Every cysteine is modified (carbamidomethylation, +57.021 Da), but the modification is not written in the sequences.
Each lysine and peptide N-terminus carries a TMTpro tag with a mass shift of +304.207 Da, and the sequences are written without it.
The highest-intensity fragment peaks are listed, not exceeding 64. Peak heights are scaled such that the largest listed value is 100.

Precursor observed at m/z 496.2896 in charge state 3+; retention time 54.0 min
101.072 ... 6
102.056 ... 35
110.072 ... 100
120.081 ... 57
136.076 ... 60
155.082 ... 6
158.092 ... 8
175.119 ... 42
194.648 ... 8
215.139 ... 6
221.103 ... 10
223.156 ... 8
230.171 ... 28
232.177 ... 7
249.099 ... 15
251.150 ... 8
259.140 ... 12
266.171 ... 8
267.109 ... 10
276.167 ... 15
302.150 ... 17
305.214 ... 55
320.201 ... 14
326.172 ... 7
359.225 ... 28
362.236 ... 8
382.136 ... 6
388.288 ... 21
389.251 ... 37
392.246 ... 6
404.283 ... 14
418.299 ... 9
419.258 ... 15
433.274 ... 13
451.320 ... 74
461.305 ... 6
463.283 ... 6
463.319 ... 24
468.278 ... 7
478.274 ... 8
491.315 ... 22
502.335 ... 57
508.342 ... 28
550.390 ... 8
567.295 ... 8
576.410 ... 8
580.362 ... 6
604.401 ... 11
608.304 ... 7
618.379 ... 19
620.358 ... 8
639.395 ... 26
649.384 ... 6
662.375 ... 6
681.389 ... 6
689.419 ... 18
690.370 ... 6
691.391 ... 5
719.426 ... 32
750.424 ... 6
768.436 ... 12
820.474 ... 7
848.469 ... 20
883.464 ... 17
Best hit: EVSVESTK (80%); else VESVESTK (5%)
Two adjacent residues could be the other way round.
Fragment annotation, taking the likeliest candidate: imm E 102.056, whole tag 305.214, y(3)²⁺ 320.201, y(1) 451.320, b(3) 620.358, y(3) 639.395, b(4) 719.426, y(4)-H2O 750.424, y(4) 768.436, a(5) 820.474, b(5) 848.469

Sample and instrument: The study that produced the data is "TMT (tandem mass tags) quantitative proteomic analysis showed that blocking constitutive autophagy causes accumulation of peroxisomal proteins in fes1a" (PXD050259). The sample derives from Arabidopsis thaliana. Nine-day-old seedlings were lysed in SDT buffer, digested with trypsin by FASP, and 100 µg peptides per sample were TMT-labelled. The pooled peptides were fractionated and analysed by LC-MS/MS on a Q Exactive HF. Sample conditions: material: seedlings; medium: MS solid medium. Digestion: trypsin. Fragment spectra were generated by HCD and measured on Q Exactive HF.